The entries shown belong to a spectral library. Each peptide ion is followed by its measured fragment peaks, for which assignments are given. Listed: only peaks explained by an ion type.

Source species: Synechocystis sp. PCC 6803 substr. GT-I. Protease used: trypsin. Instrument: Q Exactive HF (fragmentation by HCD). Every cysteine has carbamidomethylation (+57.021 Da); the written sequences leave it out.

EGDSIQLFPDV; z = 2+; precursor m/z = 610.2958
86.10 12 L/I immonium
101.07 2 Q immonium
118.09 9 y1
120.08 23 F immonium
169.06 2 b2-18
173.13 2 internal SI-28
185.09 10 internal PD-28
201.12 3 internal SI
213.09 53 internal PD
214.16 2 internal IQ-28
217.13 3 internal FP-28
233.11 13 y2
233.16 2 internal LF-28
242.15 9 internal IQ
245.13 4 internal FP
260.09 1 internal GDS
261.16 2 internal LF
284.09 4 b3-18
302.10 3 b3
311.17 3 internal SIQ-18
312.16 4 y3-18
329.18 6 internal SIQ
330.17 100 y3
355.23 2 internal IQL
360.16 4 internal FPD
371.12 10 b4-18
389.13 3 b4
389.22 6 internal QLF
442.27 2 internal SIQL
474.22 2 a5
477.23 16 y4
484.20 8 b5-18
502.21 2 b5
612.26 6 b6-18
630.27 6 b6
725.35 7 b7-18
743.36 5 b7
872.42 1 b8-18
890.42 2 b8
Certainty: 99%

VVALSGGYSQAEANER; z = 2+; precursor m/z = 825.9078
136.08 4 Y immonium
157.13 7 internal AL-28
171.11 3 internal VA
171.15 32 a2
175.12 7 y1
185.13 7 internal AL
199.14 53 b2
201.12 2 internal LS
202.08 1 internal SGG
254.15 2 internal ALS-18
270.18 73 b3
272.16 6 internal ALS
284.20 6 internal VAL
304.16 3 y2
355.27 10 a4
365.15 3 internal SGGY
371.23 3 internal VALS
383.26 6 b4
418.20 7 y3
452.29 2 b5-18
470.30 3 b5
489.24 13 y4
600.28 1 y5-18
618.28 12 y5
634.78 4 y12^2
682.32 1 y13-18^2
689.32 20 y6
717.84 2 y14-18^2
726.84 1 y14^2
747.40 2 b8
817.38 14 y7
887.39 2 y8-17
904.41 43 y8
1067.48 17 y9
1124.50 25 y10
1164.50 2 y11-17
1181.52 68 y11
1250.54 7 y12-18
1268.55 100 y12
1381.64 19 y13
1435.64 1 y14-17
1452.67 24 y14
Certainty: 99%

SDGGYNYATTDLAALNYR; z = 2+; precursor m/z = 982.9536
136.08 21 Y immonium
175.12 10 y1
250.12 7 internal YN-28
278.11 17 internal YN
299.10 8 b4-18
317.11 13 b4
338.18 10 y2
349.15 4 internal NYA
392.16 4 internal GGYN
393.14 4 internal DGGY
452.18 17 a5
452.23 22 y3
462.16 8 b5-18
480.17 11 b5
565.31 19 y4
576.20 6 b6-18
577.19 22 b6-17
594.22 10 b6
636.35 31 y5
707.38 28 y6
729.28 4 a7
739.27 7 b7-18
740.25 9 b7-17
757.28 13 b7
810.30 5 b8-18
811.29 6 b8-17
820.47 33 y7
828.31 6 b8
935.49 29 y8
1036.54 51 y9
1119.58 4 y10-18
1137.59 88 y10
1190.62 8 y11-18
1208.63 100 y11
1353.68 3 y12-18
1371.69 45 y12
1468.70 9 y13-17
1469.71 10 y13-17 iso1
1485.73 33 y13
Certainty: 99%

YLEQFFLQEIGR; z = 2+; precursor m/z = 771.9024
120.08 36 F immonium
136.08 91 Y immonium
175.12 43 y1
215.14 8 internal LE-28
232.14 31 y2
240.10 20 internal EQ-18
243.13 10 internal LE
249.16 100 a2
258.11 20 internal EQ
277.15 58 b2
345.23 20 y3
371.19 11 internal LEQ
406.20 15 b3
474.27 23 y4
534.25 8 b4
560.30 8 y9-18^2
602.33 41 y5
715.41 50 y6
862.48 92 y7
1009.55 79 y8
1120.58 10 y9-17
1137.61 44 y9
1266.65 63 y10
Certainty: 99%